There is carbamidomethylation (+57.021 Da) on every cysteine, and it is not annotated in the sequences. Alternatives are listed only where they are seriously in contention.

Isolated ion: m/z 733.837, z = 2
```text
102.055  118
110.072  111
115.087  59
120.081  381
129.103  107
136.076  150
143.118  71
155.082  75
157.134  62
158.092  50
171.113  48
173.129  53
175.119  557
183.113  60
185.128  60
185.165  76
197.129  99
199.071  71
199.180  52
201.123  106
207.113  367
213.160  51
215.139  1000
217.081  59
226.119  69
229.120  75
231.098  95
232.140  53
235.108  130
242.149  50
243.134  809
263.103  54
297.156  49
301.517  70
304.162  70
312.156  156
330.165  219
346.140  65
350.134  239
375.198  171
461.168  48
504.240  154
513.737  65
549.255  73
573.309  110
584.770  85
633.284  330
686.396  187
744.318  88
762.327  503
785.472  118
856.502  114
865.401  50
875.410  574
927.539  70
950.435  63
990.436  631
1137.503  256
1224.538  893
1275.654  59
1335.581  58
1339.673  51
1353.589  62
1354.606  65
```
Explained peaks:
y1 175.119
y2 304.162
y3 375.198
y4 504.240
y5 633.284
y6 762.327
y7 875.410
y8 990.436
y9 1137.503
y10 1224.538
y11 1353.589
b2 243.134
b3 330.165
y1-NH3 158.092
y6-H2O 744.318
y11-H2O 1335.581
b3-H2O 312.156
a2 215.139
ES-H2O internal 199.071
DL-CO internal 201.123
SF-CO internal 207.113
ES internal 217.081
DL internal 229.120
SF internal 235.108
FD internal 263.103
SFD internal 350.134
E immonium 102.055
F immonium 120.081
Top hit: LESFDLEEEAER
Probability: 0.99
Modified residues: none
Formula: C62H95N15O26
Calculated mass: 1465.6573 Da
Share of listed intensity explained: 75%
Bonds covered: 11 of 11
Residues whose order the peaks leave open: none

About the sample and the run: Sample from Streptomyces peucetius subsp. caesius. Enzymatic digestion was performed using trypsin. Instrument and fragmentation method: Q Exactive HF, HCD.